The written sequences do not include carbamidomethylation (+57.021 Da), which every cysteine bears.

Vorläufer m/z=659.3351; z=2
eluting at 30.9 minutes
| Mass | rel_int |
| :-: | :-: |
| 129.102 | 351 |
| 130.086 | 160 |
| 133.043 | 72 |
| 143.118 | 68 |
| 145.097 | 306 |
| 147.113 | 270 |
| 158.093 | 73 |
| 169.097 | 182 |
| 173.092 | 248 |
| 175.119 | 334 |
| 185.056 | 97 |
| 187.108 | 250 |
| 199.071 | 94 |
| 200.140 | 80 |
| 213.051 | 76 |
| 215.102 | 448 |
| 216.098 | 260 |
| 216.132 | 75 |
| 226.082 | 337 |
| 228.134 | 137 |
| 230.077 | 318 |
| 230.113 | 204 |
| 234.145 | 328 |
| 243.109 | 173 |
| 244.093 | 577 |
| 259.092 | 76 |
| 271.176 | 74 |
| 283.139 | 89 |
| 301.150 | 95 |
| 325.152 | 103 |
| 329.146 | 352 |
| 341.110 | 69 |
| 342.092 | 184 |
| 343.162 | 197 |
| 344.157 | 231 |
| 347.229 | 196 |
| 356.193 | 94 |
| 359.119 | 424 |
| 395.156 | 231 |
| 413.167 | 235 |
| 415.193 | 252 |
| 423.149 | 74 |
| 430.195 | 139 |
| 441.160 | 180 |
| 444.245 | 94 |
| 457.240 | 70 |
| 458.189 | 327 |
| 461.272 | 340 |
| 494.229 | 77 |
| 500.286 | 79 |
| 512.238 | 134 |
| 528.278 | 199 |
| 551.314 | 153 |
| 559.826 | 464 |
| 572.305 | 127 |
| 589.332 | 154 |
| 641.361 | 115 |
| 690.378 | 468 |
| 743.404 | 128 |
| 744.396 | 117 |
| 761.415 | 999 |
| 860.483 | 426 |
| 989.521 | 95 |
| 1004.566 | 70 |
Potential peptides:
1. VDNEVATQNLSK (near certain, 99%)
Molecular formula: C54H92N16O22
Calculated monoisotopic mass: 1316.6572 Da
Share of listed intensity explained: 76%
Source protein: UPF0033 domain-containing protein (TDE_0677, Q73PW8)
Residues: 35-46
Taxon: Treponema denticola
Explained peaks:
y1 147.113
y2 234.145
y3 347.229
y4 461.272
y5 589.332
y6 690.378
y7 761.415
y8 860.483
y9 989.521
b2 215.102
b3 329.146
b4 458.189
y1-H2O 129.102
y1-NH3 130.086
y2-H2O 216.132
y4-NH3 444.245
y5-NH3 572.305
y7-H2O 743.404
y7-NH3 744.396
b4-NH3 441.160
a2 187.108
a3 301.150
a4 430.195
AT-CO internal 145.097
AT internal 173.092
NL-CO internal 200.140
NE-CO internal 216.098
NE-H2O internal 226.082
NL internal 228.134
DN internal 230.077
TQ internal 230.113
QN internal 243.109
NE internal 244.093
NEV-H2O internal 325.152
DNE-H2O internal 341.110
NEV internal 343.162
TQN internal 344.157
QNL internal 356.193
DNE internal 359.119
ATQN internal 415.193
TQNL internal 457.240

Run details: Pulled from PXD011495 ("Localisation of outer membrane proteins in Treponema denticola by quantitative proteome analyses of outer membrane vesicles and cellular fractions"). The sample analysed here came from Treponema denticola ATCC 35405. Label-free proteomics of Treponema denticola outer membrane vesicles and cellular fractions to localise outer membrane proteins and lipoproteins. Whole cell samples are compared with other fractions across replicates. The sample: strain: ATCC 35405. Digest: trypsin. Tandem mass spectra were obtained on Q Exactive.